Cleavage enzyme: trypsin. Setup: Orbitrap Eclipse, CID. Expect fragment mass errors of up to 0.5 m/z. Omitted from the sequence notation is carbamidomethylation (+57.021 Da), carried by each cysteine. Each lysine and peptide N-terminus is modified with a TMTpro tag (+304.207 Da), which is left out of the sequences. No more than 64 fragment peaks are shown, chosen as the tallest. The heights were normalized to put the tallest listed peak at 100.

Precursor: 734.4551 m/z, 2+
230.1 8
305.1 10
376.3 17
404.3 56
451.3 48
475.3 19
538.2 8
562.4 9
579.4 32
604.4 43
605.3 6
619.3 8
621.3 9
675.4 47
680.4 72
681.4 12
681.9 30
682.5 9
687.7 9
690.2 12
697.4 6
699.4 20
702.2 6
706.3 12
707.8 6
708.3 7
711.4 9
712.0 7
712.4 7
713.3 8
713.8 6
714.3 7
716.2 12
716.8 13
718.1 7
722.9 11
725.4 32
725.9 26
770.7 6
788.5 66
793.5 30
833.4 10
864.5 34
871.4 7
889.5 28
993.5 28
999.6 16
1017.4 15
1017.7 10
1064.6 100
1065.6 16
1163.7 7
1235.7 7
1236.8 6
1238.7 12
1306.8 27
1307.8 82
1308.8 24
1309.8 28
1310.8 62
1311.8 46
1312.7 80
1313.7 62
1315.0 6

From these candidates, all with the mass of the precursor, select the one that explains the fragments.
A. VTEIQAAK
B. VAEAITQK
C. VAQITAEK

It's B: VAEAITQK.

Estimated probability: 99%
Matched peaks: 376.3: a1, 404.3: b1, 451.3: y1, 475.3: b2, 562.4: y2-NH3, 579.4: y2, 604.4: b3, 605.3: b3 isotope, 675.4: b4, 680.4: y3, 681.4: y3 isotope, 725.4: precursor-H2O 2+, 788.5: b5, 793.5: y4, 864.5: y5, 871.4: b6-H2O, 889.5: b6, 993.5: y6, 999.6: b7-H2O, 1017.7: b7, 1064.6: y7, 1065.6: y7 isotope